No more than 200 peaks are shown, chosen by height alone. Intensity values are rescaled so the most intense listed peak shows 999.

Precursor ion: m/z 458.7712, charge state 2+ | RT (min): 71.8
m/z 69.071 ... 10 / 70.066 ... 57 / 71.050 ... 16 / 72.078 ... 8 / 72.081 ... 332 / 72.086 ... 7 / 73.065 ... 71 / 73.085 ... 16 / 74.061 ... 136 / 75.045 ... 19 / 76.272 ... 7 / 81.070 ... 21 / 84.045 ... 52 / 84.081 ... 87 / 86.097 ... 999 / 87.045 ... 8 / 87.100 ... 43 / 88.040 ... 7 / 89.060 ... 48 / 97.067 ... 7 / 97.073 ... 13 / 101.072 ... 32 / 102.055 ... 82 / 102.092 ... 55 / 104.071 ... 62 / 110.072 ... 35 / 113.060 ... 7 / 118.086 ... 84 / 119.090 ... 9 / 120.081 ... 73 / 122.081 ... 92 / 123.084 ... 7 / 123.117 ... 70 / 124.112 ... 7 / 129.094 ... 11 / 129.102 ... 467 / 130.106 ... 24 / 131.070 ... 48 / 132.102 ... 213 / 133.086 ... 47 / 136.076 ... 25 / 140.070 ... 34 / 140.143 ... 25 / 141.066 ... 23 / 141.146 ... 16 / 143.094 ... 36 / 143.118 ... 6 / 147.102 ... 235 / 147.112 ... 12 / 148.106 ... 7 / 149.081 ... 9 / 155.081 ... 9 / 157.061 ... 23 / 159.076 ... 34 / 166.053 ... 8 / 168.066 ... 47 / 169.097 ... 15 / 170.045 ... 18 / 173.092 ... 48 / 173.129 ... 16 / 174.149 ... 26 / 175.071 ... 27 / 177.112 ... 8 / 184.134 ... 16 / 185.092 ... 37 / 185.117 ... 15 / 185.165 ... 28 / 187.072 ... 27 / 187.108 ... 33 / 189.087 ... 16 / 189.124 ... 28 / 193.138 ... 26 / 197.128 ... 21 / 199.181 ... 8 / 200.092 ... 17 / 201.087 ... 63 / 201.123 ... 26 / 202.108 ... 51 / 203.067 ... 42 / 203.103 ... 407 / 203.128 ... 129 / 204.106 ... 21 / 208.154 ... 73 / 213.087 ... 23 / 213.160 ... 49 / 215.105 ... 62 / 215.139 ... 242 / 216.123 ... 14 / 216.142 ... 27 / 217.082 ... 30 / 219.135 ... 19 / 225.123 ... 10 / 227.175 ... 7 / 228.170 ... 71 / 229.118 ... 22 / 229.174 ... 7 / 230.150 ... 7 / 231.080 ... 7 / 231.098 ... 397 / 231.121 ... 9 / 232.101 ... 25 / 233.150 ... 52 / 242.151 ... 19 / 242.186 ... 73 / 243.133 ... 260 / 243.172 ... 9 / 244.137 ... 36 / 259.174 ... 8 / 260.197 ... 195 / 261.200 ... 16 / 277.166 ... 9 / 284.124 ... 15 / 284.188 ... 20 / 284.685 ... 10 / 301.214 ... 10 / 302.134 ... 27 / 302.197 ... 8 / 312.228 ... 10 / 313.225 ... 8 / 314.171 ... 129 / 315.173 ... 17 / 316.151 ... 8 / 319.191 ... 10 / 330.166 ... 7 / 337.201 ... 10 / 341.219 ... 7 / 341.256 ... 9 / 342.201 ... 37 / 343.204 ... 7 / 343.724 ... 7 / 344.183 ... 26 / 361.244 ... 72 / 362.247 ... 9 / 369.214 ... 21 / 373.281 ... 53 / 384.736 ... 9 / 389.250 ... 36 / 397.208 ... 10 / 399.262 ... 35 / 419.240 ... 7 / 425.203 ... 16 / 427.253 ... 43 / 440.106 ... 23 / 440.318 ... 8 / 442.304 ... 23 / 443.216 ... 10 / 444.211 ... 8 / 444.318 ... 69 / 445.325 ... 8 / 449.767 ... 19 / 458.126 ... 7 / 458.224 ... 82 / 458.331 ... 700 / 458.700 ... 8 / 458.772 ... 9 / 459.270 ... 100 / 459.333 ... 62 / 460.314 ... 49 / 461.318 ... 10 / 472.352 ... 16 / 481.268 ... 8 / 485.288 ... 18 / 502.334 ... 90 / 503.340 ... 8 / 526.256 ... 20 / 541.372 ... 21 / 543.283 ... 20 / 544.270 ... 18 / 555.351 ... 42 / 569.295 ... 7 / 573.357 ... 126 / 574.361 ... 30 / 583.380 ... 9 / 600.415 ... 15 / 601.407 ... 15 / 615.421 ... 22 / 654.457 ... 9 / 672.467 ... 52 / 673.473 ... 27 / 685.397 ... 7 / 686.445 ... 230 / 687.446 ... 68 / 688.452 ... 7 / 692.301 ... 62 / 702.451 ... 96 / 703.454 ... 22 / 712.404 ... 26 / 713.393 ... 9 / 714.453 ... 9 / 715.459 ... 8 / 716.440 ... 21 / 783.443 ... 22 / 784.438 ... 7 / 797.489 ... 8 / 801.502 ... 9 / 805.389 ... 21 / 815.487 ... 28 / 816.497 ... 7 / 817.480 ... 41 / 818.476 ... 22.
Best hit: TEIEALKL, probability 99%
Formula: C41H73N9O14; Theoretical neutral mass: 915.5277 Da; Mass error: +0.2 ppm; Share of listed intensity explained: 37%; Bonds covered: 7 of 7; Organism: Homo sapiens; Neutral mass: 915.528 Da; Residues whose order the peaks leave open: none
Assignments: 74.061: a(1), 84.045: immonium E-H2O, 84.081: immonium K-NH3, 86.097: immonium L/I, 87.100: immonium L/I iso1, 102.055: immonium E, 132.102: y(1), 203.103: a(2), 204.106: a(2) iso1, 213.087: b(2)-H2O, 231.098: b(2), 232.101: b(2) iso1, 242.186: y(2)-H2O, 243.172: y(2)-NH3, 260.197: y(2), 261.200: y(2) iso1, 313.225: internal ALK, 314.171: internal IEA, 315.173: internal IEA iso1, 343.724: y(6)^2+, 344.183: b(3), 373.281: y(3), 427.253: internal IEAL, 443.216: internal EIEA, 444.318: y(4), 445.325: y(4) iso1, 449.767: precursor-H2O^2+, 458.772: precursor^2+, 526.256: b(5)-H2O, 555.351: y(5)-H2O, 573.357: y(5), 574.361: y(5) iso1, 686.445: y(6), 687.446: y(6) iso1, 688.452: y(6) iso2, 815.487: y(7), 816.497: y(7) iso1
Further peaks fit a co-eluting peptide: LEVLVKTL (2+), giving 233.150: y(2), 243.133: b(2), 342.201: b(3), 361.244: y(3), 460.314: y(4), 672.467: y(6)

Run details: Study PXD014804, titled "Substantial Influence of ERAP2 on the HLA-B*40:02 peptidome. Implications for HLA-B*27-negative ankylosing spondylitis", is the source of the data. The sample comes from Homo sapiens. Conditions of this sample: strain: HMy2.C1R transfected with HLA-B*40:02; material: B lymphoblastoid cells; extract: HLA class I-bound peptides (W6/32 immunoaffinity, acid elution). Prep note: protease digestion skipped. Fragmentation was carried out by HCD, with Q Exactive as the instrument.